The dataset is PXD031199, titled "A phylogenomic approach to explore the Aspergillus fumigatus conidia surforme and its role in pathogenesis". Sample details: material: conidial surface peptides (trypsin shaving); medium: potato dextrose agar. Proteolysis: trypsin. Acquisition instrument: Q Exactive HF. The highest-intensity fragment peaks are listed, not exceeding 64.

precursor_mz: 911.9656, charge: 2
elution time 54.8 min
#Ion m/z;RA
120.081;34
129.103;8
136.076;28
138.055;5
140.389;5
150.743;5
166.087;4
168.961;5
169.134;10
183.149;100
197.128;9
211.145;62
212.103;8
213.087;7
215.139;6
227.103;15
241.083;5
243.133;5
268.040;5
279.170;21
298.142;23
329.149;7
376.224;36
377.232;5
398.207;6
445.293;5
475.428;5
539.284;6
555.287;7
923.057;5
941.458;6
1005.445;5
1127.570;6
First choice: VPNSQKTGEIETYPLF
Estimated probability: 90%
Mods: none | Molecular formula: C83H127N19O27 | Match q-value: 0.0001 | Observed mass: 1821.917 Da | Peptide ends: one end was not made by the enzyme
Peak annotations: 120.081 imm F, 136.076 imm Y, 166.087 y1, 169.134 a2, 197.128 b2, 279.170 y2, 376.224 y3, 398.207 b4, 539.284 y4, 555.287 int(PNSQK), 941.458 b9